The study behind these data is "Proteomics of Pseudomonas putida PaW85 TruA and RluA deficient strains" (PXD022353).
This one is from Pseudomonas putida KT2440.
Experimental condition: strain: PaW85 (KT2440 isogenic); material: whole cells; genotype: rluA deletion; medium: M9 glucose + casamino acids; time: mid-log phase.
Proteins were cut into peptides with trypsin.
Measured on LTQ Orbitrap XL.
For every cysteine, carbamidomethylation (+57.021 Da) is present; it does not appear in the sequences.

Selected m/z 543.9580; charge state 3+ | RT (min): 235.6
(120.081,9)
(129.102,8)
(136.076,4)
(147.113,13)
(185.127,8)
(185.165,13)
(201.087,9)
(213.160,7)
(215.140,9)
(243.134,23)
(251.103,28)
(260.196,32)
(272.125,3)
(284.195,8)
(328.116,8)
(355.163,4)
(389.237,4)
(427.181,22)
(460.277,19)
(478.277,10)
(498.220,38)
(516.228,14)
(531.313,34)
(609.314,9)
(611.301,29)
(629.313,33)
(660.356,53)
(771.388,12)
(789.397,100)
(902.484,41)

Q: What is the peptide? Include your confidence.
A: ESEVALVIEEAAELK
Match probability: 0.99

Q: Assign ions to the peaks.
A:
- 129.102: y1-H2O
- 147.113: y1
- 185.127: AL internal
- 185.165: LV-CO internal
- 201.087: EA internal
- 213.160: LV internal
- 215.140: IE-CO internal
- 243.134: IE internal
- 260.196: y2
- 272.125: EAA internal
- 284.195: VAL internal
- 328.116: b3-H2O
- 389.237: y3
- 427.181: b4-H2O
- 460.277: y4
- 498.220: b5-H2O
- 516.228: b5
- 531.313: y5
- 611.301: b6-H2O
- 629.313: b6
- 660.356: y6
- 771.388: y7-H2O
- 789.397: y7
- 902.484: y8

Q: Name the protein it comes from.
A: Biosynthetic arginine decarboxylase (speA, Q88QC7), residues 183 to 197.